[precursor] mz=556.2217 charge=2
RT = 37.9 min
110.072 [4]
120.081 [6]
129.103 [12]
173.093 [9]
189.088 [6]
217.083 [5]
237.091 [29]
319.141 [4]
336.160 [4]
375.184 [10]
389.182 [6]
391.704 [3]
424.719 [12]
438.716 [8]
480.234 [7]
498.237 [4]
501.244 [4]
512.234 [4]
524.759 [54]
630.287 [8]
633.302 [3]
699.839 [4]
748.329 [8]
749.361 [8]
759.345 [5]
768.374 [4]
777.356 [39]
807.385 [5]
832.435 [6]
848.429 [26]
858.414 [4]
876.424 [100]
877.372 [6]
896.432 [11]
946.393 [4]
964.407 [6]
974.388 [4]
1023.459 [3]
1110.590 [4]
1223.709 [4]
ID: M(+15.99)SEDSNLHY
Conf.: high
Competing matches: none in contention
Mods: oxidation on M1
Molecular formula: C45H66N12O19S
Monoisotopic mass: 1110.4288 Da
Mass error: +0.1 ppm
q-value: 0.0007
Protein match: Uncharacterized protein C11orf52 (C11orf52, Q96A22)
Taxon: Homo sapiens
Order taken from the database: S5-L7, H8-Y9
Marked peaks: y6 748.33 | y8 964.41 | y7 877.37 | y2 319.14 | imm(H) 110.07 | y8-H2O 946.39 | y5 633.30
Another precursor seems to contribute: SEQREFVM(+15.99)A, charge 2, m/z 556.76; its peaks: b2 217.08 | y2 237.09 | y3 336.16 | b4 501.24 | b5 630.29 | y6 768.37 | b6 777.36 | b7 876.42 | y7 896.43 | b8 1023.46

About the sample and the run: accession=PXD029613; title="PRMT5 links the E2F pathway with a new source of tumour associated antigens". This sample is of Homo sapiens origin. Sample details: strain: HCT116; material: colon cancer cells. Protease: none. MS used: Orbitrap Fusion Lumos.